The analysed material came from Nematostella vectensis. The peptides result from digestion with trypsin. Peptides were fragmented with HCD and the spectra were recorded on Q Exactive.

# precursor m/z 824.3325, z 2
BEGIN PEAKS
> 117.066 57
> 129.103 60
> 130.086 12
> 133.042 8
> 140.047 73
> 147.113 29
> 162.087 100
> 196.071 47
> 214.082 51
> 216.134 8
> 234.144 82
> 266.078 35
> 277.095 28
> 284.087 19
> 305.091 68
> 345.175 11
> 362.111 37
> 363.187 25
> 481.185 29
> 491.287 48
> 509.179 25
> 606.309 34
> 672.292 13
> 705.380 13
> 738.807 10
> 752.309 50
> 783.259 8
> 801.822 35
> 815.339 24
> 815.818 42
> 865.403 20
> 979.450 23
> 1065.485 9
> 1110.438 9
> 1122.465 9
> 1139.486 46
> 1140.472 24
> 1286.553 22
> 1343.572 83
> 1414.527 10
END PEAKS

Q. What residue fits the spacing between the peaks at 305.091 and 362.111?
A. Gap: 57.020 | Match: glycine (G) | Residue mass: 57.021

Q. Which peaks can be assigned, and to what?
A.
1343.572	y11
234.144	y2
305.091	b2
129.103	y1-H2O
117.066	a1
752.309	y12++
491.287	y4
1139.486	y9
815.818	parent-NH3++
362.111	b3
606.309	y5
481.185	a4
147.113	y1
277.095	a2
363.187	y3
509.179	b4
815.339	parent-H2O++
979.450	y8
1286.553	y10
865.403	y7
672.292	y11++
705.380	y6
130.086	y1-NH3
345.175	y3-H2O
1414.527	b11
1122.465	y9-NH3
133.042	immonium C(cam)
783.259	b6
216.134	y2-H2O

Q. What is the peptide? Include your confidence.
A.
1) [+57.0215]-SC[+57.0215]GFC[+57.0215]NC[+57.0215]VDKESK [0.90]

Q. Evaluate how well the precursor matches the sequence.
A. We calculate m/z 824.3316, so the error is +1.1 ppm.

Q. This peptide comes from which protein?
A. ShKT domain-containing protein (NEMVEDRAFT_v1g238243, A7RH73), residues 60 to 72.